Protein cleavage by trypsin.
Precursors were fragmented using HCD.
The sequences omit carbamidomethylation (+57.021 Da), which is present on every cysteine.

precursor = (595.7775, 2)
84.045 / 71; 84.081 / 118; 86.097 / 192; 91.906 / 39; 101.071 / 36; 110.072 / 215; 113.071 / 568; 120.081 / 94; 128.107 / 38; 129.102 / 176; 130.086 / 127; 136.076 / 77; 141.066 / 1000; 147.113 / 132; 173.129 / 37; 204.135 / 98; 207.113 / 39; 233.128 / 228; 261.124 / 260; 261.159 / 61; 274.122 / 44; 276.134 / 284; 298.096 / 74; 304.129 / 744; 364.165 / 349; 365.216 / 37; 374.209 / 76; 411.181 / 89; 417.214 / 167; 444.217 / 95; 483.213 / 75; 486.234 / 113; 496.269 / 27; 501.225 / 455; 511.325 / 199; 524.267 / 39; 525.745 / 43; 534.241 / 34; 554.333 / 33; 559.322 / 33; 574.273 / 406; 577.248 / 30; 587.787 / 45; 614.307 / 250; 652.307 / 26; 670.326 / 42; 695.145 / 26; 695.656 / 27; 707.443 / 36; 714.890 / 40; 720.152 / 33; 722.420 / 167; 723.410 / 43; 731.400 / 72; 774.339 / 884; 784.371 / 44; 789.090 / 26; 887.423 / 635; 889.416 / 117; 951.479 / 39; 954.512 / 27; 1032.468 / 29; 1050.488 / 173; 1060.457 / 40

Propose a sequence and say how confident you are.
(carb)-PYLCIHCGK (prob. 0.99)

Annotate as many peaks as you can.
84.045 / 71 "none"; 84.081 / 118 "imm(K-17)"; 86.097 / 192 "imm(L/I)"; 91.906 / 39 "none"; 101.071 / 36 "none"; 110.072 / 215 "imm(H)"; 113.071 / 568 "a1"; 120.081 / 94 "none"; 128.107 / 38 "none"; 129.102 / 176 "y1-18"; 130.086 / 127 "y1-17"; 136.076 / 77 "imm(Y)"; 141.066 / 1000 "b1"; 147.113 / 132 "y1"; 173.129 / 37 "none"; 204.135 / 98 "y2"; 207.113 / 39 "none"; 233.128 / 228 "none"; 261.124 / 260 "none"; 261.159 / 61 "none"; 274.122 / 44 "internal LC"; 276.134 / 284 "a2"; 298.096 / 74 "internal HC"; 304.129 / 744 "b2"; 364.165 / 349 "y3"; 365.216 / 37 "none"; 374.209 / 76 "none"; 411.181 / 89 "internal CIH"; 417.214 / 167 "b3"; 444.217 / 95 "y7^2+"; 483.213 / 75 "y4-18"; 486.234 / 113 "none"; 496.269 / 27 "none"; 501.225 / 455 "y4"; 511.325 / 199 "none"; 524.267 / 39 "internal LCIH"; 525.745 / 43 "y8^2+"; 534.241 / 34 "none"; 554.333 / 33 "none"; 559.322 / 33 "none"; 574.273 / 406 "none"; 577.248 / 30 "b4"; 587.787 / 45 "none"; 614.307 / 250 "y5"; 652.307 / 26 "none"; 670.326 / 42 "none"; 695.145 / 26 "none"; 695.656 / 27 "none"; 707.443 / 36 "none"; 714.890 / 40 "none"; 720.152 / 33 "none"; 722.420 / 167 "none"; 723.410 / 43 "none"; 731.400 / 72 "none"; 774.339 / 884 "y6"; 784.371 / 44 "none"; 789.090 / 26 "none"; 887.423 / 635 "y7"; 889.416 / 117 "none"; 951.479 / 39 "none"; 954.512 / 27 "none"; 1032.468 / 29 "none"; 1050.488 / 173 "y8"; 1060.457 / 40 "none"